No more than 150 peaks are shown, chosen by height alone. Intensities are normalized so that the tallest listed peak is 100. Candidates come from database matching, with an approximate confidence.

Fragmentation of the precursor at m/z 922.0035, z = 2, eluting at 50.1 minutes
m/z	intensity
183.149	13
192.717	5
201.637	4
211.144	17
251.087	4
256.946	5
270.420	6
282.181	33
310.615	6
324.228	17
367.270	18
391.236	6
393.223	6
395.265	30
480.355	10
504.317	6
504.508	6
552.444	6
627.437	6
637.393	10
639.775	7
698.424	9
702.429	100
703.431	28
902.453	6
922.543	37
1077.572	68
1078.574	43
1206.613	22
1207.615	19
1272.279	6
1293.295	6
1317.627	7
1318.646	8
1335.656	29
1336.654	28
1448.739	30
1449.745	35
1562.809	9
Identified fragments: y(3) +AFR (393.223) | y(6) +PIV (702.429) | y(9) +PYD (1077.572) | y(10) +E (1206.613) | y(11) +E (1335.656) | y(12) +I (1448.739) | b(3) +API (282.181) | b(4) +I (395.265) | b(6) +IE (637.393) | a(4) (367.270) | int PI-CO (183.149) | int PI (211.144) | int PII (324.228) | y(6) isotope (703.431) | y(9) isotope (1078.574) | y(10) isotope (1207.615) | y(11) isotope (1336.654) | y(12) isotope (1449.745)
ID: APIIIEEPYDPIVAFR, 90%
Molecular formula: C88H135N19O24; Monoisotopic mass: 1841.9927 Da; Share of listed intensity explained: 77%; Species: Chaetomium thermophilum; Measured neutral mass: 1841.992 Da; Order not shown by the fragments: A1-I3, P8-D10, P11-V13, A14-R16

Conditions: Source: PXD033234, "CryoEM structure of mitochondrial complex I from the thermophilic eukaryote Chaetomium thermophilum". Source species: Thermochaetoides thermophila. Experimental condition: material: purified mitochondrial complex I. Enzyme used for proteolysis: trypsin. Instrument: Orbitrap Fusion Lumos (fragmentation by HCD).